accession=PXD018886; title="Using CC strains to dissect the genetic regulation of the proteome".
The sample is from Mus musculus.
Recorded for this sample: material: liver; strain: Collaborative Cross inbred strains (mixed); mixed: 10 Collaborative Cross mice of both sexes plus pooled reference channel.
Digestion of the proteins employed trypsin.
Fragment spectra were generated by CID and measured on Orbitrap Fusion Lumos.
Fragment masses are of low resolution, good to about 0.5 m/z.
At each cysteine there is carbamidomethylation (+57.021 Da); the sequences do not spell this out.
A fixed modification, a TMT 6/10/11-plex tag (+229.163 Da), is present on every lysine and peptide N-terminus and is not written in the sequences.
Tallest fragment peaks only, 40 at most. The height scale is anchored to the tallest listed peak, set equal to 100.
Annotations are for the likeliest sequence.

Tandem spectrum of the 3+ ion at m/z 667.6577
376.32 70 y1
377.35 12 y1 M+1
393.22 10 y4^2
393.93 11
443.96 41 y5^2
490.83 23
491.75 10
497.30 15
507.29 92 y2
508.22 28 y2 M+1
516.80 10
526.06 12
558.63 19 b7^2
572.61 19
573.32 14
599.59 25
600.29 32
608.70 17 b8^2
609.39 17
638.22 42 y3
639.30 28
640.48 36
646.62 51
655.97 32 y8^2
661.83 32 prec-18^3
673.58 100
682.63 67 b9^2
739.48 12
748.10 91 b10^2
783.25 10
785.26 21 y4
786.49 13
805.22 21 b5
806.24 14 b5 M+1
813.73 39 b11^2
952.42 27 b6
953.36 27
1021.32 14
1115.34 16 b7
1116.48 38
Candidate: AYPEDFYTM(ox)MMK [very high]
Modifications: oxidation on M9 | Elemental formula: C85[13C]8H139N15[15N]2O25S3 | Cleavages seen: 8 of 11 | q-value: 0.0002 | Protein: Peroxisomal sarcosine oxidase (Pipox, Q9D826) | Organism: Mus musculus | Measured neutral mass: 1999.951 Da